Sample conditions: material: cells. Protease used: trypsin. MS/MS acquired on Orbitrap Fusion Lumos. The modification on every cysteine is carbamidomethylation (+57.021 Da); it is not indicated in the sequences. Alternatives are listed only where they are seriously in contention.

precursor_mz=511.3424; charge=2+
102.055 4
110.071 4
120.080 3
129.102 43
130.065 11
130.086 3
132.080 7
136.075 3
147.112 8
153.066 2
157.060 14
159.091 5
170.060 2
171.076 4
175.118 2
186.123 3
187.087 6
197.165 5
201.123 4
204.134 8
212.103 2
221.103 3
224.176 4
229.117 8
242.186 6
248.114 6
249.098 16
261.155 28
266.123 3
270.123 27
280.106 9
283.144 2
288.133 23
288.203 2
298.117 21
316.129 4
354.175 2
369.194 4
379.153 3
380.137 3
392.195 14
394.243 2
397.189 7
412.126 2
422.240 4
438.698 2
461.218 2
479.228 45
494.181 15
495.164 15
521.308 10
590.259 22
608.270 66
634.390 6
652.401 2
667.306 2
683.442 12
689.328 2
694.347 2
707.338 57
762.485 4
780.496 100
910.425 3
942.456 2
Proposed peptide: KLPPNIVLK
Confidence: very likely, 90%
Modified residues: none
Calculated monoisotopic mass: 1020.6696 Da
Mass error: +0.7 ppm
Cleavages seen: 4 of 8
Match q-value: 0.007
Ion assignments: 147.112: y1, 683.442: y6, 780.496: y7, 242.186: b2, 762.485: b7, 129.102: y1-H2O, 130.086: y1-NH3, 224.176: b2-H2O